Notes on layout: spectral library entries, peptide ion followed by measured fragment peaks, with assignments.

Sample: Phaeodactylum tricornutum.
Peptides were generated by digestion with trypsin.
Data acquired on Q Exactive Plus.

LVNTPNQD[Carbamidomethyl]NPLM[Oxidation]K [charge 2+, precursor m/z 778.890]
110.071, 88; 112.050, 51; 120.080, 88; 127.086, 51; 129.102, 433 y1-H2O
130.085, 98 y1-NH3; 136.076, 203; 143.081, 66; 143.117, 67; 147.112, 276 y1
155.081, 66; 159.112, 59; 171.076, 204; 171.113, 49; 175.118, 206
185.092, 95; 185.164, 1000 a2; 187.144, 55; 188.102, 326; 197.129, 52
198.086, 78; 202.752, 50; 210.027, 51; 212.103, 73; 213.159, 480 b2
214.118, 71; 215.137, 74; 216.097, 408; 230.151, 57 y2-CH4SO; 260.196, 59
294.147, 306 y2; 300.615, 46; 327.202, 223 b3; 340.161, 59 internal PNQ; 358.176, 76 internal PLM[Oxidation]
383.227, 56; 428.243, 51 b4; 440.285, 276 y4-CH4SO; 504.281, 383 y4; 520.243, 60
531.855, 52; 533.265, 81 y9-CH4SO^2; 545.237, 53; 555.166, 55; 557.251, 61
565.265, 233 y9^2; 565.767, 256 y9^2+i; 618.329, 71 y5; 626.251, 102 internal PNQD[Carbamidomethyl]N; 663.808, 71 y11-H2O^2
741.376, 69; 761.377, 103; 762.399, 109; 790.371, 69 y6; 918.454, 63
931.644, 60; 946.450, 63; 1032.461, 80 y8; 1048.491, 64; 1065.529, 582 y9-CH4SO
1129.521, 365 y9; 1131.514, 66; 1273.638, 63; 1280.638, 111
Confidence: 90%

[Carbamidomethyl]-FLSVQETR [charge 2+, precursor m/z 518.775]
72.081, 57 imm(V); 74.060, 11 imm(T); 84.045, 29 imm(E-H2O); 84.081, 25; 86.097, 237 imm(L/I)
87.055, 13; 98.097, 12; 101.071, 37 imm(Q); 102.055, 12 imm(E); 110.071, 28
112.087, 12 imm(R-NH3); 120.080, 105 imm(F); 127.050, 16; 129.102, 39; 132.080, 114
134.096, 23; 136.075, 52; 143.117, 17; 147.112, 15; 155.045, 10
157.133, 14; 158.092, 27 y1-NH3; 159.112, 22 internal SV-CO; 172.071, 14; 175.118, 88 y1
177.102, 1000 a1; 187.107, 17 internal SV; 197.128, 14; 201.123, 10 internal LS; 215.138, 19
217.169, 34; 228.134, 11 internal VQ; 245.164, 100; 249.159, 16; 258.107, 25 internal QE
259.139, 28 y2-NH3; 273.158, 19; 276.165, 137 y2; 290.118, 17; 290.185, 530 a2
299.060, 29; 315.165, 20 internal SVQ; 318.180, 39 b2; 342.180, 13; 360.191, 12
370.171, 15; 379.197, 15; 387.201, 32 b3-H2O; 405.209, 42 b3; 493.257, 11
498.227, 12; 515.255, 12 y4-H2O; 516.239, 21 y4-NH3; 533.269, 76 y4; 632.333, 73 b5
701.347, 11; 702.340, 18 y6-NH3; 719.364, 662 y6; 762.375, 12; 814.438, 18 y7-H2O
815.431, 11; 832.448, 131 y7
Confidence: 85%

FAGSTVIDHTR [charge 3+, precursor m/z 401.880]
84.045, 60; 84.081, 165; 86.097, 302 imm(L/I); 88.039, 25 imm(D); 99.055, 19
101.071, 24 internal AG-CO; 102.055, 24; 106.032, 14; 110.071, 85 imm(H); 112.087, 15 imm(R-NH3)
115.086, 15; 116.070, 19; 120.080, 1000 imm(F); 129.065, 31 internal AG; 129.102, 140
130.086, 19; 136.075, 65; 143.081, 20; 143.117, 16; 145.060, 15 internal GS
147.112, 30; 155.117, 25; 158.091, 19 y1-NH3; 159.112, 14; 161.091, 18 internal ST-CO
171.076, 21 internal ST-H2O; 173.128, 61 internal TV-CO; 175.118, 125 y1; 183.112, 24 internal TV-H2O; 185.164, 29
189.086, 20 internal ST; 191.117, 181 a2; 197.128, 20; 199.071, 12; 201.122, 28 internal TV
202.106, 31; 204.133, 16; 207.114, 15 y3^2; 210.087, 45; 215.138, 20
219.112, 51 b2; 228.097, 79 internal GST-H2O; 246.108, 19 internal GST; 253.092, 16 internal DH; 270.144, 13
276.166, 34 y2; 277.189, 20; 281.124, 20; 281.160, 13; 299.134, 24
321.170, 29 y5^2; 326.206, 16; 327.167, 23; 370.704, 19 y6^2; 396.199, 13 precursor-NH3^3
412.219, 20 y7-H2O^2; 413.223, 167 y3; 528.249, 129 y4; 551.795, 14; 623.323, 13 y5-H2O
624.310, 15 y5-NH3; 641.333, 214 y5; 740.401, 71 y6; 841.445, 31 y7
Confidence: 90%